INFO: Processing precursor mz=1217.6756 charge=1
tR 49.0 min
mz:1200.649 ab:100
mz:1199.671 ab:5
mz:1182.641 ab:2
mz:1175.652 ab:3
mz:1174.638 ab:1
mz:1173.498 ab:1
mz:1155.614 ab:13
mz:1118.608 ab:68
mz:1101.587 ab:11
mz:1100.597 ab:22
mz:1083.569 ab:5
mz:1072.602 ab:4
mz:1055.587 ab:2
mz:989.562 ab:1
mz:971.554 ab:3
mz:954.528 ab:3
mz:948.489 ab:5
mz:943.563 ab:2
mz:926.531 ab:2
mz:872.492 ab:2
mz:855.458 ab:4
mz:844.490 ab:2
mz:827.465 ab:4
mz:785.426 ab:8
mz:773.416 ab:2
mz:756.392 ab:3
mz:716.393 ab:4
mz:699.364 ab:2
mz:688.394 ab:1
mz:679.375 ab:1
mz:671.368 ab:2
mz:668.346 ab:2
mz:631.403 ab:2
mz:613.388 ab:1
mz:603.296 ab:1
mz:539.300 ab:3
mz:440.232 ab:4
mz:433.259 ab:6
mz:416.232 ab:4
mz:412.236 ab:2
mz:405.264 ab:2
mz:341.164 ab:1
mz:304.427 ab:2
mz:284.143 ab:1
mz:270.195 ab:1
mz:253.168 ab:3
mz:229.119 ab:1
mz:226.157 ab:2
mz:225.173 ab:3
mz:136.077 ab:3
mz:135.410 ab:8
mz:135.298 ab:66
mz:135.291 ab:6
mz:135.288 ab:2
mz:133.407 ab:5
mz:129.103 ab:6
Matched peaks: 785.426 -> y7 | 948.489 -> y8 +Y | 270.195 -> b2 +RL | 433.259 -> b3 +Y | 716.393 -> b5 +PW | 773.416 -> b6 +G | 872.492 -> b7 +V | 971.554 -> b8 +V | 1100.597 -> b9 +E | 229.119 -> y2-18 | 699.364 -> b5-17 | 756.392 -> b6-17 | 855.458 -> b7-17 | 954.528 -> b8-17 | 1083.569 -> b9-17 | 405.264 -> a3 | 688.394 -> a5 | 844.490 -> a7 | 943.563 -> a8 | 1072.602 -> a9 | 1199.671 -> p-18 | 1200.649 -> p-17 | 284.143 -> int. PW | 341.164 -> int. PWG | 440.232 -> int. PWGV | 539.300 -> int. PWGVV | 668.346 -> int. PWGVVE | 136.077 -> immonium Y
Candidate: RLYPWGVVEV (confidence 0.99)
Modifications: none; Error: +6.5 ppm; Bond coverage: 7 of 9; Protein match: Septin-2 (SEPTIN2, Q15019); Order not shown by the fragments: R1-L2, P4-W5

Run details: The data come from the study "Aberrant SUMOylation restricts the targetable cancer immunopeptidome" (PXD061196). Species: Homo sapiens. The sample: strain: Karpas-1106P; material: cells (cell line); health: primary mediastinal large B-cell lymphoma; extract: HLA class-I bound peptides (W6/32 immunopurification). The analysis was done without digesting the sample with a protease. The peptide ions were fragmented by HCD; the mass spectrometer was Q Exactive.